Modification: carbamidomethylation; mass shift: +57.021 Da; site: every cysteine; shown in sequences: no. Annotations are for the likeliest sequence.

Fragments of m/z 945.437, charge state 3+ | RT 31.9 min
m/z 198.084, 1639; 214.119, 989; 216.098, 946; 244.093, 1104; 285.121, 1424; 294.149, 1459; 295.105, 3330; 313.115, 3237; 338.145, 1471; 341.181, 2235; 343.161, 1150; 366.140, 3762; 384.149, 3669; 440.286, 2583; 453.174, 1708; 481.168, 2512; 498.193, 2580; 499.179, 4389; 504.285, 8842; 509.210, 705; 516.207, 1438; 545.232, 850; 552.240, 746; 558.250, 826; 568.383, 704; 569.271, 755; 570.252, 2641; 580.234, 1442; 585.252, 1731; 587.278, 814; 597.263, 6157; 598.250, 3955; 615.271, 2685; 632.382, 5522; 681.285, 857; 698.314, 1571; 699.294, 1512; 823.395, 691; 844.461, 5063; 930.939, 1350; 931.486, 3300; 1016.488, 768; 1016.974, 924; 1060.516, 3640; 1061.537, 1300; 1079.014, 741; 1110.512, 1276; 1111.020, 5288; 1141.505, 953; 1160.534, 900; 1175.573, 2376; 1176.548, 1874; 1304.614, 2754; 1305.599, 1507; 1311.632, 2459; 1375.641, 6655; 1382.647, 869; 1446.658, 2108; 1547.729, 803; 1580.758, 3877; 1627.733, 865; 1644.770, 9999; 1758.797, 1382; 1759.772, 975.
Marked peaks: 294.149 y2 +M(ox)K, 504.285 y4 +PL, 632.382 y5 +K, 844.461 y7 +PD, 931.486 y8 +S, 1060.516 y9 +E, 1175.573 y10 +D, 1304.614 y11 +E, 1375.641 y12 +A, 1446.658 y13 +A, 1547.729 y14 +T, 1644.770 y15 +P, 1758.797 y16 +N, 1016.488 y19++ +TAT, 1110.512 y21++ +TS, 244.093 b3 +EGG, 516.207 b6 +SAN, 615.271 b7 +V, 440.286 y4-CH4SO, 568.383 y5-CH4SO, 1627.733 y15-NH3, 313.115 b4-H2O, 384.149 b5-H2O, 498.193 b6-H2O, 499.179 b6-NH3, 597.263 b7-H2O, 598.250 b7-NH3, 698.314 b8-H2O, 699.294 b8-NH3, 216.098 a3, 587.278 a7, 214.119 internal NV, 341.181 internal PDK, 585.252 internal PTAAED
Match: EGGSANVTSTATNPTAAEDESPDKPLM(ox)K (confidence 0.99)
PTMs: oxidation on M27 | Elemental formula: C115H188N32O49S | Calculated mass: 2833.2924 Da | Backbone bonds with an ion: 17 of 27 | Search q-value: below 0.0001 | Organism: Sordaria macrospora

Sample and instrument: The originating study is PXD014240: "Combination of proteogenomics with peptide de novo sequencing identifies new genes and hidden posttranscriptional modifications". Sample source (organism): Sordaria macrospora. Recorded for this sample: strain: R19027 (wild type); genotype: wild type; genome: PRJNA391581; material: mycelium; time: 7 days; medium: BMM liquid medium; method: trypsin digestion, pH 8. The digest was prepared with trypsin.